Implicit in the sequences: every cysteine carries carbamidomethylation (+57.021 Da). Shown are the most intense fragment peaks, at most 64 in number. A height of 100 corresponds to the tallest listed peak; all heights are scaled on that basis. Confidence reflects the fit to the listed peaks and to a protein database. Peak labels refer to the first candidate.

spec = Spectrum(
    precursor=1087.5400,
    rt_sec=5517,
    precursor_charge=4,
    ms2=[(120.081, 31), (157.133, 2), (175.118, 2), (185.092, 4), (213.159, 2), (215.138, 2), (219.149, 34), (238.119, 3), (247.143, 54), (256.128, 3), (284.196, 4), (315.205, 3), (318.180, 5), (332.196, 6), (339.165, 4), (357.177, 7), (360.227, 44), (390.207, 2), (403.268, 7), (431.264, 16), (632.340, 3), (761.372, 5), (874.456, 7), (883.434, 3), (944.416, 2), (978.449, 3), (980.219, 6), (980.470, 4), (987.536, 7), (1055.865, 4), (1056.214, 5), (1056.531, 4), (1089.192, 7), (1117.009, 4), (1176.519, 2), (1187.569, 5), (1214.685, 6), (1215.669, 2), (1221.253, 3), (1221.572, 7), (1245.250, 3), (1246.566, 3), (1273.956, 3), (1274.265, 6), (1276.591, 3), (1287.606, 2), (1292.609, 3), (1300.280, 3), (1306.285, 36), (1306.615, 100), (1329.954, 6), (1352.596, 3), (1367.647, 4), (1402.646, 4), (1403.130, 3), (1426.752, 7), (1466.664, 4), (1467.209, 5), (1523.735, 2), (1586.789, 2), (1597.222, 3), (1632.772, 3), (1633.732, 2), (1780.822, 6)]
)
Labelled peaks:
175.118: y1 +R
390.207: y3 +SQ
632.340: y5 +EL
761.372: y6 +E
874.456: y7 +I
987.536: y8 +I
1214.685: y11 +AGV
1426.752: y13 +PD
1586.789: y14 +C
1402.646: y24 2+
1780.822: y31 2+
1187.569: y31 3+
1221.253: y32 3+ +T
1273.956: y34 3+ +SA
1306.285: y35 3+ +P
1329.954: y36 3+ +A
1367.647: y37 3+ +L
247.143: b2 +FV
360.227: b3 +L
431.264: b4 +A
219.149: a2
403.268: a4
185.092: int(PS)
213.159: int(VL)
238.119: int(APS-H2O)
256.128: int(APS)
284.196: int(VLA)
332.196: int(AFI)
357.177: int(PSAT)
120.081: immonium F
1306.615: y35 3+ isotope
Sequence: FVLAPSATPAEAFIQHDETRDHVEVCPDAGVIIEELSQR (probable)
Mods: only the fixed ones
Elemental formula: C190H296N52O63S
Precursor mass error: +0.7 ppm
Intensity explained: 79%
Cleavages seen: 16 of 38
Protein: Protein arginine methyltransferase NDUFAF7, mitochondrial (NDUFAF7, Q7L592)
Protein's organism: Homo sapiens
Observed mass: 4346.131 Da

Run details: The biological material was derived from Homo sapiens. Conditions of this sample: extract: whole proteome; method: triplex SILAC (light/medium/heavy), basic reversed-phase fractionation, Q Exactive; silac mix: light lenalidomide 1 uM, medium lenalidomide 10 uM, heavy DMSO; fraction: 11. Protein cleavage by trypsin. For these spectra the fragmentation method was HCD.